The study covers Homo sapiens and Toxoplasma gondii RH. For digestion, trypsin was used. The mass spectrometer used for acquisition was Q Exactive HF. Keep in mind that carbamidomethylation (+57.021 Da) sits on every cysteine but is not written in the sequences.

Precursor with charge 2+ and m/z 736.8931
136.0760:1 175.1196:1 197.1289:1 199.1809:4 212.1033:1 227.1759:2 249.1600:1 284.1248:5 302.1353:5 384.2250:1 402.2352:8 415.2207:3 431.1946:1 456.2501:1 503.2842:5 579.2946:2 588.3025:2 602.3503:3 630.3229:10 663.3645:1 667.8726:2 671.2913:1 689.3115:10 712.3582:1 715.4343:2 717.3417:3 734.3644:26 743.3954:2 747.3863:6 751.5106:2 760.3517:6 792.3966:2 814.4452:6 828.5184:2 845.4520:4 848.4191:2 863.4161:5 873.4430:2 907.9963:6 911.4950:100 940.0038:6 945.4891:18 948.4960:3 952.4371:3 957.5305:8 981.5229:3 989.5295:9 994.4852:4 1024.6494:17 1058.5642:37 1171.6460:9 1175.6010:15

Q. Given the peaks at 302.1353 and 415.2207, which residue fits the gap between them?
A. A difference of 113.0854 is observed; it matches leucine or isoleucine (L/I), residue mass 113.0841.

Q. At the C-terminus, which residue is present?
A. R, that is, arginine.

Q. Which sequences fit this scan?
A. DSVLFPALPEASAR
How sure: 0.99
Close rivals: nothing close

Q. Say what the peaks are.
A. y9 = 911.4950 | y10 = 1058.5642 | y6 = 630.3229 | y11 = 1171.6460 | y8 = 814.4452 | b3 = 302.1353 | b3-H2O = 284.1248 | b4 = 415.2207 | y7 = 743.3954 | b7-H2O = 712.3582 | y1 = 175.1196 | y9++ = 456.2501

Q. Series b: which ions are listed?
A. b3 and b4.